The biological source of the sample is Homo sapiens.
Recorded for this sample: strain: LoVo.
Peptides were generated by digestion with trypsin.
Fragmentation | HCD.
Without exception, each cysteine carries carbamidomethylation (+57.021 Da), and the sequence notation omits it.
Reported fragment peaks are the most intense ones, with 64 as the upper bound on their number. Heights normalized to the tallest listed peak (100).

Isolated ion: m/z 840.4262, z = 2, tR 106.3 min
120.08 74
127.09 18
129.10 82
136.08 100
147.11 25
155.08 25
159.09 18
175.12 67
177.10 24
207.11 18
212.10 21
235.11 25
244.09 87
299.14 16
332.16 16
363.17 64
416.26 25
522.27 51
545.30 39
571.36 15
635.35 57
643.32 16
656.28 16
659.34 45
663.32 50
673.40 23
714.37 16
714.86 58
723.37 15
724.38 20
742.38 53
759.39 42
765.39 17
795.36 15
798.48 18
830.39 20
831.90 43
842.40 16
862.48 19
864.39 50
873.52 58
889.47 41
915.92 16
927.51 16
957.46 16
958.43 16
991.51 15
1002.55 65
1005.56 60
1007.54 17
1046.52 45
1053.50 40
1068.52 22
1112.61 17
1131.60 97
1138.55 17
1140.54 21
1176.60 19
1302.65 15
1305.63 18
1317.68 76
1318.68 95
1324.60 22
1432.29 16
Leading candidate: YAQWEESLKEIQR
Estimated confidence: 99%
Also possible: -
Modifications: none; Formula: C75H114N20O24; Error: +3.8 ppm; Backbone bonds with an ion: 9 of 12; Neutral mass: 1678.838 Da; Residues the ladder does not order: Y1-A2, S7-L8, I11-Q12
Interpreted peaks:
| m/z | ion |
|---|---|
| 175.12 | y1+ |
| 416.26 | y3+ |
| 545.30 | y4+ |
| 673.40 | y5+ |
| 873.52 | y7+ |
| 1002.55 | y8+ |
| 1131.60 | y9+ |
| 1317.68 | y10+ |
| 659.34 | y10++ |
| 723.37 | y11++ |
| 235.11 | b2+ |
| 363.17 | b3+ |
| 714.37 | y11-H2O++ |
| 714.86 | y11-NH3++ |
| 207.11 | a2+ |
| 831.90 | parent-NH3++ |
| 136.08 | Y immonium |
| 159.09 | W immonium |
| 1318.68 | y10+ isotope |